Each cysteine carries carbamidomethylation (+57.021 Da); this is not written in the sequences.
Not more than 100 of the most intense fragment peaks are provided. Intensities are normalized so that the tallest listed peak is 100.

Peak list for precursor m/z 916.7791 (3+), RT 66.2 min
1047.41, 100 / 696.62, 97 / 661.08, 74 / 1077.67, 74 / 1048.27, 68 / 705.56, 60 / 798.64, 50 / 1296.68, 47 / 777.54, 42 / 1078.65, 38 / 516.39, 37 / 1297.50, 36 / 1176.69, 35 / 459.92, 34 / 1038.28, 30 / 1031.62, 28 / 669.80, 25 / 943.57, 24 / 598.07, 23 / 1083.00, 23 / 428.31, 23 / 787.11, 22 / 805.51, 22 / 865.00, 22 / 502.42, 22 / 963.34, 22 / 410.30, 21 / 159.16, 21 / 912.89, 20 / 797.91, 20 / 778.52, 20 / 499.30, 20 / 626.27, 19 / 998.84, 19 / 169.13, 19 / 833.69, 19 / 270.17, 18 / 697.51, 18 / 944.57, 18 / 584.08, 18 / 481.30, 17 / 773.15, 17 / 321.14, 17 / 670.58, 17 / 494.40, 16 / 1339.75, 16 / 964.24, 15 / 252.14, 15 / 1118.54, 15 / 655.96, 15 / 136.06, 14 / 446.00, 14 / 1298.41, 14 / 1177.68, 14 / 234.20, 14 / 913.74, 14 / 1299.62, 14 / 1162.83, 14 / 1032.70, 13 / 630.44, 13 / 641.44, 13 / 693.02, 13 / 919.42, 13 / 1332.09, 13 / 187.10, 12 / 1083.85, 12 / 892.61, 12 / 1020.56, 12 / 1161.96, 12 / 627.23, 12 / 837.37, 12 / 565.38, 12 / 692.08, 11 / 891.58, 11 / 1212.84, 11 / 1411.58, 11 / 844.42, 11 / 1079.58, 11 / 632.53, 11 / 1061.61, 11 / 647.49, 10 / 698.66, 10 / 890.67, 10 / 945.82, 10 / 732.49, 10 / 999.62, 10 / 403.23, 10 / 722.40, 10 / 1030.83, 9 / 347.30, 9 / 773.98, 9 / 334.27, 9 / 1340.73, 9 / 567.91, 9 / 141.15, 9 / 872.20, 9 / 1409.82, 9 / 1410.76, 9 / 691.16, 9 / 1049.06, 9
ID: SVTENHHLIYGSAYVGENPDAFISK
P(correct): 50%
Other possibilities: SVTENHHLIYGSAYVGENPDAFLSK - 50%
Precursor neutral mass: 2747.315 Da
Interpreted peaks for the leading candidate: 136.06: imm Y, 234.20: y2, 347.30: y3, 459.92: b8++, 494.40: y4, 516.39: b9++, 565.38: y5, 598.07: b10++, 661.08: b12-H2O++, 696.62: b13-H2O++, 705.56: b13++, 777.54: y7, 778.52: y7 M+1, 787.11: b14++, 805.51: b7, 865.00: b16++, 891.58: y8, 1020.56: y9, 1031.62: b9, 1032.70: b9 M+1, 1077.67: y10, 1078.65: y10 M+1, 1176.69: y11, 1339.75: y12, 1340.73: y12 M+1, 1409.82: b13

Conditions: Sampled organism(s): Toxoplasma gondii. The proteins had been digested by trypsin. Spectra from Orbitrap Eclipse. MS2 resolution: low (0.5 m/z tolerance).